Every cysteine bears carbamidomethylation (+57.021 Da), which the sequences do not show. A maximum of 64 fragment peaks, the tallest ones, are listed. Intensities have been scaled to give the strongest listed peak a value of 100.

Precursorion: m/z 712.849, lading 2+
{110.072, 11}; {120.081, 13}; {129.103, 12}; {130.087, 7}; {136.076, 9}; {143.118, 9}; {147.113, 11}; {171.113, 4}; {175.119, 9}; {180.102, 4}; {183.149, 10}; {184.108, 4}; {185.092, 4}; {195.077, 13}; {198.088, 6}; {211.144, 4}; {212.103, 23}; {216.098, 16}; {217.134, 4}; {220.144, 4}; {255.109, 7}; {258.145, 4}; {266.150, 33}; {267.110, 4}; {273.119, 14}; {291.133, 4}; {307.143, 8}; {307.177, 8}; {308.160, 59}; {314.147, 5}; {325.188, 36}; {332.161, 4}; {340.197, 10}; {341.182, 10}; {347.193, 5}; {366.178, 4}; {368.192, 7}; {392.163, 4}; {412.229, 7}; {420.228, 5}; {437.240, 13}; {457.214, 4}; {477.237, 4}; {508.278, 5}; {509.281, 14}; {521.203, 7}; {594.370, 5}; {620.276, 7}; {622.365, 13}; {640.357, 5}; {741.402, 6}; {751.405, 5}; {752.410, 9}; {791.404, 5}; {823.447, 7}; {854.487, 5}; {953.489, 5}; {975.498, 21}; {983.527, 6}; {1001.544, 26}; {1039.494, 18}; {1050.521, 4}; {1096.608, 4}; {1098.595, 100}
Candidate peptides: {"QSGIPFM[Oxidation]EVLCK": 0.99}
Modified residues: oxidation on M7
Molecular formula: C62H101N15O19S2
Calculated mass: 1423.6840 Da
Bonds covered: 6 of 11
Order not fixed by the main ion series: Q1-S2, P5-V9
What each peak is: 147.113 y1 | 307.143 y2 | 420.228 y3 | 1039.494 y8 | 216.098 b2 | 273.119 b3 | 129.103 y1-H2O | 130.087 y1-NH3 | 975.498 y8-CH4SO | 198.088 b2-H2O | 255.109 b3-H2O | 368.192 b4-H2O | 120.081 Imm-F

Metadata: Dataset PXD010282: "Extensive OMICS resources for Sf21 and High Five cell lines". Species in the dataset: Spodoptera frugiperda and Trichoplusia ni. Protease used: trypsin. Note that fragments of known charge are reported as if singly charged.